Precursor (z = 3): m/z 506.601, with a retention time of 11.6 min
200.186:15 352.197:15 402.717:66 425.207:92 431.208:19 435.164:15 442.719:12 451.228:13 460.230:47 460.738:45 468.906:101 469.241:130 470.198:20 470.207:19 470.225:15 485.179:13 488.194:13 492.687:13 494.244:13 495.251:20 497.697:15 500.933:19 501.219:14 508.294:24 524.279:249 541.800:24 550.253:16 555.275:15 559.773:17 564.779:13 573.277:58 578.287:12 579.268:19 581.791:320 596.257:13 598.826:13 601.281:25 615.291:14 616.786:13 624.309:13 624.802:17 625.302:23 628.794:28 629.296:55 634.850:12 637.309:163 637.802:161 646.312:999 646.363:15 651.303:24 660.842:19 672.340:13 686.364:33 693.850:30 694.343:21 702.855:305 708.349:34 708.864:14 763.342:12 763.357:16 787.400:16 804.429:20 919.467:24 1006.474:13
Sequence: LIEDKDTAETARR, 99%
Modifications: none
Elemental formula: C62H108N20O24
Share of listed intensity explained: 76%
Precursor neutral mass: 1516.781 Da
Order taken from the database: A8-R12
Peak identities: y6++ = 352.20, y7 = 804.43, y7++ = 402.72, y8++ = 460.23, y9++ = 524.28, y10++ = 581.79, y11++ = 646.31, y11+++ = 431.21, y12++ = 702.86, y12+++ = 468.91, b12++ = 672.34, y7-NH3 = 787.40, y8-H2O++ = 451.23, y10-NH3++ = 573.28, y11-H2O++ = 637.31, y11-NH3++ = 637.80, y12-H2O++ = 693.85, y12-NH3++ = 694.34, b10-NH3++ = 550.25, internal-EDKD = 488.19, y12+++ isotope = 469.24

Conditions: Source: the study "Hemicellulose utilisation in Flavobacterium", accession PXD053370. The origin of the sample is Flavobacterium sp. F52. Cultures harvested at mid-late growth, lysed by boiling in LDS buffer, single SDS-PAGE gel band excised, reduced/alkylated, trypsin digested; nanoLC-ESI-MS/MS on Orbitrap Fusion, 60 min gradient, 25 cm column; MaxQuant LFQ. Sample conditions: strain: DSM2064 (UW101); material: whole cells; medium: minimal A medium with xyloglucan. The proteins were cleaved with trypsin. Instrument | Orbitrap Fusion.